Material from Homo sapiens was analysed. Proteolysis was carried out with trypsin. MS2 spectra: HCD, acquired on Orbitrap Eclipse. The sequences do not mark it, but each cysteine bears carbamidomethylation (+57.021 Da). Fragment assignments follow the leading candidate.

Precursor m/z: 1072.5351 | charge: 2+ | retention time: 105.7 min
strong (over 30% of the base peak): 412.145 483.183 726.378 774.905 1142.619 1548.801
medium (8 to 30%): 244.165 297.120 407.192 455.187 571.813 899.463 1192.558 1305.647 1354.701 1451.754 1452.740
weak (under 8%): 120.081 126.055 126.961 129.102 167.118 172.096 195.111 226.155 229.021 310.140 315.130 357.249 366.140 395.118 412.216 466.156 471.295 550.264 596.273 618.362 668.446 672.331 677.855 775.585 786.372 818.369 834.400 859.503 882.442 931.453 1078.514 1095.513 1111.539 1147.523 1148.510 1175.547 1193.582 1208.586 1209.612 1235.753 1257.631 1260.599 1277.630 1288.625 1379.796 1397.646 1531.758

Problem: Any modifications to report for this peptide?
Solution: Yes, this peptide has cyclisation to pyroglutamate on the N-terminus.

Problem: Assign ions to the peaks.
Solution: y2 +PK (244.165), y3 +L (357.249), y4 +N (471.295), y5 +F (618.362), y7 +QI (859.503), y10 +PGE (1142.619), y10^2+ (571.813), y12 +PD (1354.701), y12^2+ (677.855), y13 +P (1451.754), y13^2+ (726.378), y14 +P (1548.801), y14^2+ (774.905), b3 +(pyro)-QGQ (297.120), b4 +D (412.145), b5 +A (483.183), b6 +I (596.273), y1-H2O (129.102), y2-H2O (226.155), b4-NH3 (395.118), b5-NH3 (466.156), a5 (455.187), internal PP-CO (167.118), internal PP (195.111), internal PPD (310.140), internal QDA (315.130), internal PPPD (407.192), internal PGEQIF (672.331), imm F (120.081)

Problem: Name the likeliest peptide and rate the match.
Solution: (pyro)-QGQDAIPPPDPGEQIFNLPK
Confidence in the match: confident
Runners-up: none

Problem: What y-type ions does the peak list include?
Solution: y2, y3, y4, y5, y7, y10, y12, y13 and y14.